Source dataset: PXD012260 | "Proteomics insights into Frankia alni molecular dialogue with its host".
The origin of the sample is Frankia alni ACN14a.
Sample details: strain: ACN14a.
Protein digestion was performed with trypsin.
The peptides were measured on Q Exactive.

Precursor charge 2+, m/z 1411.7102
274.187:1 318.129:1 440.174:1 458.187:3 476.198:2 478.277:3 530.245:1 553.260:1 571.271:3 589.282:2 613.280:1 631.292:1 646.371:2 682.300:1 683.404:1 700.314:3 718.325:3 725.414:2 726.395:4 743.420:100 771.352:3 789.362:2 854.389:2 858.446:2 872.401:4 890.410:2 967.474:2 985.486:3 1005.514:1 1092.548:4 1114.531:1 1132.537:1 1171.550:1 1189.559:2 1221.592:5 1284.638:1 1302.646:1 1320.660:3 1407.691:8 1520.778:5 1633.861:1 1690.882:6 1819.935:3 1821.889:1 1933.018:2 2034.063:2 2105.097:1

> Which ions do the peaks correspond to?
[(274.187, "y2"), (318.129, "TTD internal"), (458.187, "b5-H2O"), (476.198, "b5"), (478.277, "y4"), (571.271, "b6-H2O"), (589.282, "b6"), (646.371, "y6"), (700.314, "b7-H2O"), (718.325, "b7"), (726.395, "y7-NH3"), (743.420, "y7"), (771.352, "b8-H2O"), (789.362, "b8"), (858.446, "y8"), (872.401, "b9-H2O"), (890.410, "b9"), (985.486, "b10-H2O"), (1005.514, "y9"), (1092.548, "y10"), (1114.531, "b11-H2O"), (1132.537, "b11"), (1171.550, "b12-H2O"), (1189.559, "b12"), (1221.592, "y11"), (1284.638, "b13-H2O"), (1302.646, "b13"), (1320.660, "y12"), (1407.691, "y13"), (1520.778, "y14"), (1633.861, "y15"), (1690.882, "y16"), (1819.935, "y17"), (1933.018, "y18"), (2034.063, "y19"), (2105.097, "y20")]

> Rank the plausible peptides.
SATTDLEATLEGLLSVESFDPPAGFVR, probability 0.99

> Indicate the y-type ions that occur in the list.
y2, y4, y6, y7, y8, y9, y10, y11, y12, y13, y14, y15, y16, y17, y18, y19 and y20.